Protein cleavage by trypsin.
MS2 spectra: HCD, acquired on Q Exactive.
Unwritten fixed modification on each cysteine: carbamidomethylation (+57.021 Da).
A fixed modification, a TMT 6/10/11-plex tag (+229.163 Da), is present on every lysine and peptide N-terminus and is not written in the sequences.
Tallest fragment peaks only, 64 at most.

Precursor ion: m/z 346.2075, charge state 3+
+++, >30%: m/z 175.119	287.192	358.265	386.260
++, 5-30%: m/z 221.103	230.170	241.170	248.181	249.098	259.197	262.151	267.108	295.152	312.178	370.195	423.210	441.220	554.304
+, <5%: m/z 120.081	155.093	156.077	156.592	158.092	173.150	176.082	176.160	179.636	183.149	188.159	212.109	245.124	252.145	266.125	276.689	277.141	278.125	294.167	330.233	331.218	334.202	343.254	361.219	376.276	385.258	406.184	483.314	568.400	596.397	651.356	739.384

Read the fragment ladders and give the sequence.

The neutral mass calculated from the precursor m/z 346.2075 and charge 3+ is 1035.601 Da.

Reading the y ions from the C-terminus, with water plus a proton (19.018) as the start:
y1 175.119: +156.101 = R
y2 312.178: +137.059 = H
y3 441.220: +129.042 = E
y4 554.304: +113.084 = L/I
y5 651.356: +97.052 = P
Subtract the last y ion from the whole peptide (MH+): 385.25 = a gap, perhaps R, or G + V, after taking off the terminal +229.16

From the N-terminus, the b series, with one proton (1.007) as its origin:
b1 287.192: +286.185 = G with the terminal +229.16
b2 386.260: +99.068 = V
b3 483.314: +97.054 = P
b4 596.397: +113.083 = L/I
Taking water and the last b ion from MH+ leaves 422.20 = an unread stretch

Match: GVPLEHR, calculated mass 1035.603 Da. Caveat: nothing in these steps tells L from I.

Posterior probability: 0.99
Ions assigned: [(156.592, "y2++"), (158.092, "y1-NH3"), (175.119, "y1"), (212.109, "y3-H2O++"), (230.170, "cleaved tag"), (249.098, "internal EH-H2O"), (259.197, "a1"), (267.108, "internal EH"), (287.192, "b1"), (294.167, "y2-H2O"), (295.152, "y2-NH3"), (312.178, "y2"), (358.265, "a2"), (386.260, "b2"), (423.210, "y3-H2O"), (441.220, "y3"), (483.314, "b3"), (554.304, "y4"), (568.400, "a4"), (596.397, "b4"), (651.356, "y5")]